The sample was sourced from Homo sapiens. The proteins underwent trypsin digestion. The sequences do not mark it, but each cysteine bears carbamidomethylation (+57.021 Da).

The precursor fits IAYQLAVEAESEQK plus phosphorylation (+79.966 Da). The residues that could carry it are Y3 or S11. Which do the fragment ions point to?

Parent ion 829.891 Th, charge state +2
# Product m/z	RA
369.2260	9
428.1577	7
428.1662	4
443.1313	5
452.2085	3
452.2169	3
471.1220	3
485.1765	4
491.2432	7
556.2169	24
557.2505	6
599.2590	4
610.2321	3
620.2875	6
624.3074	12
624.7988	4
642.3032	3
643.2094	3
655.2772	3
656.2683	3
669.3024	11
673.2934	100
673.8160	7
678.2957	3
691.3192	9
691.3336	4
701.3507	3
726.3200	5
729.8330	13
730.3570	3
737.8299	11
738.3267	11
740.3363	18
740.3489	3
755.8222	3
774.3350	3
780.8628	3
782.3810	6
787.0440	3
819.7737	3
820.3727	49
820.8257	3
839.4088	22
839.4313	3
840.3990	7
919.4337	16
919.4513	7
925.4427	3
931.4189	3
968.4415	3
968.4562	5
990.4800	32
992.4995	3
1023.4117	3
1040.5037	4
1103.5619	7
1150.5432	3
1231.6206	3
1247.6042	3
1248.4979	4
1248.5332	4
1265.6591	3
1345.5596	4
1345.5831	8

The modification resides on Y3; written in full, IAY[Phospho]QLAVEAESEQK. The site that agrees with b4+ at 556.2169, y7+ at 820.3727 and y9+ at 990.4800 is Y3 and not S11.

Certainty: 99%
Peak assignments:
428.16: b3+
443.13: internal-AY[Phospho]Q
491.24: y4+
556.22: b4+
620.29: y5+
669.30: b5+
691.32: y6+
737.83: y12++
738.33: y12++ iso1
740.34: b6+
820.37: y7+
839.41: b7+
919.43: y8+
968.46: b8+
990.48: y9+
1103.56: y10+
1231.62: y11+